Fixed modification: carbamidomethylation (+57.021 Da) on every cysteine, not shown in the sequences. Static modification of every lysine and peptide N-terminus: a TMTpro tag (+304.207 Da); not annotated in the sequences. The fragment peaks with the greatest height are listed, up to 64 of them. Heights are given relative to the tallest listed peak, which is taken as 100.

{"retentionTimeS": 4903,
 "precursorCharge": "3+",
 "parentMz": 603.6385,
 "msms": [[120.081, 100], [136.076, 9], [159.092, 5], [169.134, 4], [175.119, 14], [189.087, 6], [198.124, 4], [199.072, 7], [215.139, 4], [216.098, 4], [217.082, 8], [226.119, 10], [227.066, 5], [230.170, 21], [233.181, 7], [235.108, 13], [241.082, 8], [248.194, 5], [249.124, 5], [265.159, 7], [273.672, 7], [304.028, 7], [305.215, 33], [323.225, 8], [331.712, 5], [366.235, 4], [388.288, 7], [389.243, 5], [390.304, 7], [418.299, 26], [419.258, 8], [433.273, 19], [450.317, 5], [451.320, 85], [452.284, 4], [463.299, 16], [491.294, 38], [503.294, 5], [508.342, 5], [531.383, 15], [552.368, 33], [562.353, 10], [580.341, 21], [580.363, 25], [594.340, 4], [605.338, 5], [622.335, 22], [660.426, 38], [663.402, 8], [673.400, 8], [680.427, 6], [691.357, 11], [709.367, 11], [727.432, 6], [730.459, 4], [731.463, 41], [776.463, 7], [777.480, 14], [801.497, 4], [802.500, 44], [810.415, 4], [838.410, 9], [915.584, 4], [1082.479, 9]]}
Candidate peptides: {"WMSEEDFEK": "99%"}
Molecular formula: C69[13C]14H123N13[15N]4O25S; Mass error: -0.6 ppm; Backbone bonds with an ion: 7 of 8; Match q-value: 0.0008; Protein: Phosphoenolpyruvate carboxykinase, cytosolic [GTP] (Pck1, P07379); Position in protein: 116-124; Taxon: Rattus norvegicus; Stretches of unproven order: E5-D6
Peaks accounted for: 120.081 -> imm(F); 159.092 -> imm(W); 305.215 -> intact tag; 451.320 -> y1+; 463.299 -> a1+; 491.294 -> b1+; 562.353 -> y2-H2O+; 580.363 -> y2+; 594.340 -> a2+; 622.335 -> b2+; 691.357 -> b3-H2O+; 709.367 -> b3+; 727.432 -> y3+; 810.415 -> a4+; 838.410 -> b4+; 1082.479 -> b6+

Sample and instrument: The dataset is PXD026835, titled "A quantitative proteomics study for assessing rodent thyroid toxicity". The sample comes from Rattus norvegicus. Sample details: strain: Wistar (RjHan:WI), male; material: liver; fraction: 1. Enzymatic digestion was performed using trypsin. Spectra were acquired by HCD fragmentation; the instrument was Q Exactive HF.